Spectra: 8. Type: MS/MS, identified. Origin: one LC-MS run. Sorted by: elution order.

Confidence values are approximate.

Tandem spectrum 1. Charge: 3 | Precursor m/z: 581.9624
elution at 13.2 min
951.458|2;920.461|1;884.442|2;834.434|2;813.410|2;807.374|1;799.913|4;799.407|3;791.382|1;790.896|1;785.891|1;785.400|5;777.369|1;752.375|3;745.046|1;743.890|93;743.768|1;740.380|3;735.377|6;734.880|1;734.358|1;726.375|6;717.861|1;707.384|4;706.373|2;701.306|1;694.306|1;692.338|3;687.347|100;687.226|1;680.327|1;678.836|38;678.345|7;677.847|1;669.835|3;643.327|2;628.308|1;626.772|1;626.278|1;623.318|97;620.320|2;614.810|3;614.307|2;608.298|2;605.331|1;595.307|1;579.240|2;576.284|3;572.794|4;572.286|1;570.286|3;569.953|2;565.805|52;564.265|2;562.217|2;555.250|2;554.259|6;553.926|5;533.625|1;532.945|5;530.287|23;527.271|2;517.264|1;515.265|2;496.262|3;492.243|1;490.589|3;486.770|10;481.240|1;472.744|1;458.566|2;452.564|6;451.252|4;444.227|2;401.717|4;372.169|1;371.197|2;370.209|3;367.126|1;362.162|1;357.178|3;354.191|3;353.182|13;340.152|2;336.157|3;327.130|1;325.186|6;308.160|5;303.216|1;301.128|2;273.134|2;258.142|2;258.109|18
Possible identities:
* EQLQDASAVAAQSNRR (0.99)
Peak labels: y7 2+ 401.717, y8 2+ 451.252, y9 2+ 486.770, y10 2+ 530.287, y11 2+ 565.805, y12 2+ 623.318, y13 2+ 687.347, y13 3+ 458.566, y14 2+ 743.890, y14 3+ 496.262, b2 258.109, b3 371.197, y4-NH3 515.265, y5-NH3 643.327, y12-NH3 2+ 614.810, y13-H2O 2+ 678.345, y13-NH3 2+ 678.836, y14-H2O 2+ 734.880, y14-NH3 2+ 735.377, y15-NH3 2+ 799.407, b3-H2O 353.182, b4-H2O 481.240, prec-NH3 3+ 576.284, int. LQD 357.178, int. QLQ 370.209, y15-NH3 2+ M+1 799.913

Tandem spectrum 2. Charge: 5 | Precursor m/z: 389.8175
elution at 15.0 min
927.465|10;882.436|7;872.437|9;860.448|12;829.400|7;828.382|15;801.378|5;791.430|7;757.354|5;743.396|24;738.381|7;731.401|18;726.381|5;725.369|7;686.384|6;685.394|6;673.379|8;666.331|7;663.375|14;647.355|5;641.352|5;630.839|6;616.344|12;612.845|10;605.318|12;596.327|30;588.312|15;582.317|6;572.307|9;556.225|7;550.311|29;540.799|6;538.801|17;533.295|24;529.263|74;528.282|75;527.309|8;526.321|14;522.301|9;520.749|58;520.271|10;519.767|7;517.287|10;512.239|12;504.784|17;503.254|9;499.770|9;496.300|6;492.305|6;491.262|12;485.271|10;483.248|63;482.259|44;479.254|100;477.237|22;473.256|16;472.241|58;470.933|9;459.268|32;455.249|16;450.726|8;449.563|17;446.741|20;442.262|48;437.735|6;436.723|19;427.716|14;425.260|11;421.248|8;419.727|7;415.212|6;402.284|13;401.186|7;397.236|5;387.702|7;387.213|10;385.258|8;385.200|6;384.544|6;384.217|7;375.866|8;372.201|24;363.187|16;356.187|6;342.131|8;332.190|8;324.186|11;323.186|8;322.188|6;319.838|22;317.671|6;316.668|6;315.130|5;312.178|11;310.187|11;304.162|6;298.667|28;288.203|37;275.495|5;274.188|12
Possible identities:
* LSELKNPSIATQHTLHR (0.90)
Peak labels: y2 312.178, y3 425.260, y5 663.375, y5 2+ 332.190, y6 791.430, y7 2+ 446.741, y8 2+ 482.259, y9 2+ 538.801, y10 2+ 582.317, y11 2+ 630.839, b6 685.394, b10 2+ 527.309, y5-H2O 2+ 323.186, y6-H2O 2+ 387.213, y6-NH3 2+ 387.702, y7-H2O 2+ 437.735, y8-H2O 2+ 473.256, y13-NH3 2+ 743.396

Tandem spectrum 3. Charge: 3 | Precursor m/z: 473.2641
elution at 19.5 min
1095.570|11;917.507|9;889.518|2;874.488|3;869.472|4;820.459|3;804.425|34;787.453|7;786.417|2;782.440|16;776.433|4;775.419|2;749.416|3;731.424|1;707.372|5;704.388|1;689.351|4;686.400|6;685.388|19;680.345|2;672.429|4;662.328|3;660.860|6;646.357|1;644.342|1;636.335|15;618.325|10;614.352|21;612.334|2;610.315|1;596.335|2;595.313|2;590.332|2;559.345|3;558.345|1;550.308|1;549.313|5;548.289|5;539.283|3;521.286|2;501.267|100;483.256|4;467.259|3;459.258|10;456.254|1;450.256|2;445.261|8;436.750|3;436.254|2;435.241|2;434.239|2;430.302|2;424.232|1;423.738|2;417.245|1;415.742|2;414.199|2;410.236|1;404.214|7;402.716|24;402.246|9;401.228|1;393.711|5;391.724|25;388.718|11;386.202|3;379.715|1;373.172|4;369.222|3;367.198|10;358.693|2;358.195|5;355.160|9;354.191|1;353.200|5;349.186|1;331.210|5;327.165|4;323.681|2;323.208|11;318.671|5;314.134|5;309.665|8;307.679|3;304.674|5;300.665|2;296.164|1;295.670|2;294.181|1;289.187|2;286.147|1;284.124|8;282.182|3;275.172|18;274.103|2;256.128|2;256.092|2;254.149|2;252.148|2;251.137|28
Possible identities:
* PPKPESPALPEGAK (0.90)
Peak labels: y3 275.172, y4 404.214, y5 501.267, y5 2+ 251.137, y6 614.352, y6 2+ 307.679, y7 685.388, y8 782.440, y8 2+ 391.724, y9 869.472, y9 2+ 435.241, y11 1095.570, y11 2+ 548.289, y12 2+ 612.334, y13 2+ 660.860, b3 323.208, b6 636.335, b6 2+ 318.671, b7 2+ 367.198, b8 804.425, b8 2+ 402.716, b9 917.507, b9 2+ 459.258, y4-H2O 386.202, y5-H2O 483.256, y6-H2O 596.335, y11-H2O 2+ 539.283, b4-H2O 402.246, b6-H2O 618.325, b6-H2O 2+ 309.665, b7-H2O 2+ 358.195, b8-H2O 786.417, b8-H2O 2+ 393.711, b9-H2O 2+ 450.256, a8 776.433, a9 889.518, prec-H2O 3+ 467.259, int. SPA 256.128, int. PAL 282.182, int. PEG 284.124, int. PES 314.134, int. PEGA 355.160, int. PESPAL 595.313

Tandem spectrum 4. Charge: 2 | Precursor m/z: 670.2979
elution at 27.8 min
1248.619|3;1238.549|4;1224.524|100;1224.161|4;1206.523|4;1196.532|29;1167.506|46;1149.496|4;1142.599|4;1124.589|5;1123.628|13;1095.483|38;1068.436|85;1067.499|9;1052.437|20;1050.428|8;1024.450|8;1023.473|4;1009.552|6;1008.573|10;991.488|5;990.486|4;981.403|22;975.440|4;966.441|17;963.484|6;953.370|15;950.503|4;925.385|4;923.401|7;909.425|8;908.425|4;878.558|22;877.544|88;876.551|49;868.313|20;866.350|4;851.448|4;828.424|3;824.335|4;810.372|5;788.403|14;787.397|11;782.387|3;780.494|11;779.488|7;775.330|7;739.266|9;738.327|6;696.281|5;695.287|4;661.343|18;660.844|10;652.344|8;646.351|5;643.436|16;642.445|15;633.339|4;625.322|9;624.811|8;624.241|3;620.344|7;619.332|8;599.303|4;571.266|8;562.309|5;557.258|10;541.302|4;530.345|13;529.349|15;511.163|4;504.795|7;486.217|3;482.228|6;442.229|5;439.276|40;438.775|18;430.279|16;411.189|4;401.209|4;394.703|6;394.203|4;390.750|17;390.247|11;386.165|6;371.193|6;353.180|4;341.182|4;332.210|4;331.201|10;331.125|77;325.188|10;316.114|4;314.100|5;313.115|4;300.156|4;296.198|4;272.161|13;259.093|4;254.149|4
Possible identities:
* TAVSLEDLDEEP plus a sodium ion in place of a proton (+21.982 Da), site not determined (0.90)
Peak labels: y4 511.163, y5 624.241, y7 868.313, y8 981.403, y9 1068.436, y10 1167.506, y11 1238.549, b3 272.161, b9 966.441, b10 1095.483, b11 1224.524, y9-H2O 1050.428, y10-H2O 1149.496, b3-H2O 254.149, b4-H2O 341.182, b11-H2O 1206.523, a11 1196.532

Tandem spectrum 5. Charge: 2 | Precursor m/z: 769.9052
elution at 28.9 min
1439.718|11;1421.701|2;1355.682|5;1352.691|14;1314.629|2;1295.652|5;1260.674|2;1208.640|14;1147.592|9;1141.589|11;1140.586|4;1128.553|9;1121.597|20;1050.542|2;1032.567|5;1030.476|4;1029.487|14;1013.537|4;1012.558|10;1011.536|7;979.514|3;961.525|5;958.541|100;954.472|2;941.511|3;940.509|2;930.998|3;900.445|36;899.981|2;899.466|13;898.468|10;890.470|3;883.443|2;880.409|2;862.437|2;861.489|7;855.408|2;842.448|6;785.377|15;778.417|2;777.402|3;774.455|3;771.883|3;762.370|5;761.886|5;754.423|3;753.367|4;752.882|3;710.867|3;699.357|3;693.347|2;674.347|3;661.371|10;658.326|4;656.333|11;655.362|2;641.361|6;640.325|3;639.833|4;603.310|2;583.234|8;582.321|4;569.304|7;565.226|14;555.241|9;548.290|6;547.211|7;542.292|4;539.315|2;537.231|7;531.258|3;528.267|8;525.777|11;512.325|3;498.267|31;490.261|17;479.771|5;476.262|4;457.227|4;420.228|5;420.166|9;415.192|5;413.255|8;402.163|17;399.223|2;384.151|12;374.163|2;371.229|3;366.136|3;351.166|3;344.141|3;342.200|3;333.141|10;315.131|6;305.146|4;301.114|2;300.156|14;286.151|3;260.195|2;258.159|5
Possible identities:
* ALDVELLESAPPER (0.99)
Peak labels: y4 498.267, y5 569.304, y6 656.333, y7 785.377, y8 898.468, y9 1011.536, y10 1140.586, b3 300.156, b4 399.223, b5 528.267, b6 641.361, b7 754.423, y2-H2O 286.151, a4 371.229

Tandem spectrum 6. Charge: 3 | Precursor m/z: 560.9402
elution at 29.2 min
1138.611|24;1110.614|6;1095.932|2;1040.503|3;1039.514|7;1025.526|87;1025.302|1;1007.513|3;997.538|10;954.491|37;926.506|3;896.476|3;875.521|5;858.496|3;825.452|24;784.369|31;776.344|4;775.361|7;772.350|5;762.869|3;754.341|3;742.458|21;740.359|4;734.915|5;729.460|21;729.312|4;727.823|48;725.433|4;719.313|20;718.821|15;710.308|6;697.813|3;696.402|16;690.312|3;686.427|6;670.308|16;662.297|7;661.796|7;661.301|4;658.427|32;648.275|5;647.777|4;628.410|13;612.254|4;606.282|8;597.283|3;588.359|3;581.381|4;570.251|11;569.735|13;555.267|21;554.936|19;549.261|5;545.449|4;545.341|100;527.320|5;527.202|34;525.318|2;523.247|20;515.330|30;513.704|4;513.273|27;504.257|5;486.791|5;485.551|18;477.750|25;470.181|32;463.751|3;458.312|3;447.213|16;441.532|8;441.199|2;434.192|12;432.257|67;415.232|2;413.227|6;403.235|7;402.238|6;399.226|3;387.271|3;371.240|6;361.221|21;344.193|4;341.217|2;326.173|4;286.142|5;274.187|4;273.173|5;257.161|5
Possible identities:
* LLDQGMAGDNIGALVR, carrying a calcium ion in place of two protons (+37.947 Da) at an undetermined site (0.90)
Peak labels: y2 274.187, y3 387.271, y4 458.312, y5 515.330, y6 628.410, y7 742.458, y12 2+ 606.282, y13 2+ 670.308, y14 2+ 727.823, y14 3+ 485.551, y15 2+ 784.369, y15 3+ 523.247, y2-NH3 257.161, y7-NH3 725.433, y12-H2O 2+ 597.283, y13-H2O 2+ 661.301, y13-NH3 2+ 661.796, y14-H2O 2+ 718.821, y14-NH3 2+ 719.313, y15-H2O 2+ 775.361, prec-H2O 3+ 554.936, prec-NH3 3+ 555.267, int. GALV 341.217, y13-NH3 2+ M+1 662.297

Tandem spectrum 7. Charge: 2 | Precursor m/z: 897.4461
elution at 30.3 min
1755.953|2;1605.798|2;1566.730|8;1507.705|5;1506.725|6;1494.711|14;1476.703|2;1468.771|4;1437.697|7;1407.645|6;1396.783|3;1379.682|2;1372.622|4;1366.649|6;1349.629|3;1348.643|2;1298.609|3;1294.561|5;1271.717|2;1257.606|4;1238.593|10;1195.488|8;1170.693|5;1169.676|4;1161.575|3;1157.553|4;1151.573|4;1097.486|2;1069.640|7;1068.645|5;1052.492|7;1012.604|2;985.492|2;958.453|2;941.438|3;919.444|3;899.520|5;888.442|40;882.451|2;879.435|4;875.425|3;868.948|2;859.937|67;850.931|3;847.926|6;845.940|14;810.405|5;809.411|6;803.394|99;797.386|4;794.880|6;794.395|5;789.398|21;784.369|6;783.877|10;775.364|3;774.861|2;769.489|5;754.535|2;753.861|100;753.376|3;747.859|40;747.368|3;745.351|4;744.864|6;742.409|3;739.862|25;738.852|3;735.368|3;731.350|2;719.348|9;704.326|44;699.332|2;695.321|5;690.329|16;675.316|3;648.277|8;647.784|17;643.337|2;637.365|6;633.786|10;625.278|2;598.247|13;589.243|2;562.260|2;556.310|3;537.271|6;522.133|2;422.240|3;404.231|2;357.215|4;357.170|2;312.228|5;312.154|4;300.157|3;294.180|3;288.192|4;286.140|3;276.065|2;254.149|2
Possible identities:
* VKEAQSVNEGDVLVVLG with a calcium ion in place of two protons (+37.947 Da); the site is not settled (0.90)
Peak labels: y3 288.192, y8 809.411, y10 1052.492, y11 1151.573, y12 1238.593, y13 1366.649, y14 1437.697, y15 1566.730, y16 2+ 847.926, b3 357.215, b5 556.310, b6 643.337, b7 742.409, b9 985.492, b11 1195.488, b11 2+ 598.247, b12 1294.561, b12 2+ 647.784, b13 1407.645, b13 2+ 704.326, b14 1506.725, b14 2+ 753.861, b15 1605.798, b15 2+ 803.394, b16 2+ 859.937, y13-H2O 1348.643, y13-NH3 1349.629, b11-H2O 2+ 589.243, b13-H2O 2+ 695.321, b14-H2O 2+ 744.864, b14-NH3 2+ 745.351, b15-H2O 2+ 794.395, b15-NH3 2+ 794.880, b16-H2O 2+ 850.931, prec-H2O 2+ 888.442, int. VLV 312.228

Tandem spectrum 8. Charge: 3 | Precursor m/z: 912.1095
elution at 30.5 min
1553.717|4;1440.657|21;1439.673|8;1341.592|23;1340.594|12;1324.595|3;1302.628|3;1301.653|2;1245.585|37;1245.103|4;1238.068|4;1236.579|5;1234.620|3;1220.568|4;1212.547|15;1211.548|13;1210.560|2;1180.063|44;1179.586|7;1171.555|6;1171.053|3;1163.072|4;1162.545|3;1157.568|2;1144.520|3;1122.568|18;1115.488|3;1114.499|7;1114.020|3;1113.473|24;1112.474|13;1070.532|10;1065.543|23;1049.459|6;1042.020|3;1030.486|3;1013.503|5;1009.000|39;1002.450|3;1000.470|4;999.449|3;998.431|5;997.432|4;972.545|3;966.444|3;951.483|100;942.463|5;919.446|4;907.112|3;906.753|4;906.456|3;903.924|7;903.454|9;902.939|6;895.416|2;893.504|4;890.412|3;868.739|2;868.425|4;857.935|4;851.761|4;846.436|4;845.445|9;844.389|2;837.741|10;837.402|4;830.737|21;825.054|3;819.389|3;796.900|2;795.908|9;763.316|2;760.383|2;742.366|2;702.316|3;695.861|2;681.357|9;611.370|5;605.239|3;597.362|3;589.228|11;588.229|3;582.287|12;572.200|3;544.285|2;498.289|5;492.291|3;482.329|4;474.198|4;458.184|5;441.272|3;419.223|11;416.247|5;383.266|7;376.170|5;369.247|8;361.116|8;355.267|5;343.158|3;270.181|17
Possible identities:
* MLMN(+0.98)NLDPDVAERPEDLVVYGGTGK (0.85)
* MLMNN(+0.98)LDPDVAERPEDLVVYGGTGK (0.10)
Peak labels (first sequence): y5 419.223, y6 582.287, y7 681.357, y9 893.504, y12 1234.620, y13 2+ 695.861, y14 2+ 760.383, y15 2+ 795.908, y16 2+ 845.445, y18 2+ 951.483, y19 2+ 1009.000, y20 2+ 1065.543, y21 2+ 1122.568, y22 2+ 1180.063, y23 2+ 1245.585, y24 3+ 868.425, b3 376.170, b5 605.239, b10 1144.520, y18-H2O 2+ 942.463, y19-NH3 2+ 1000.470, y22-H2O 2+ 1171.053, y22-NH3 2+ 1171.555, y23-H2O 2+ 1236.579, int. N(+0.98)NL 343.158, int. MN(+0.98)N 361.116, int. N(+0.98)NLD 458.184, int. LMN(+0.98)N 474.198

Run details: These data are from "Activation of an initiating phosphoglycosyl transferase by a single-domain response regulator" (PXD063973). organism=Myxococcus xanthus DK 1622. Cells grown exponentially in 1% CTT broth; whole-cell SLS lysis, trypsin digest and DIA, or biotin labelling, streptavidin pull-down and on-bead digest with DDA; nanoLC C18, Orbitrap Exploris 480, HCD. Recorded for this sample: strain: DK1622 background; material: cells. The proteins were cleaved with trypsin. Measured on Orbitrap Exploris 480 (HCD).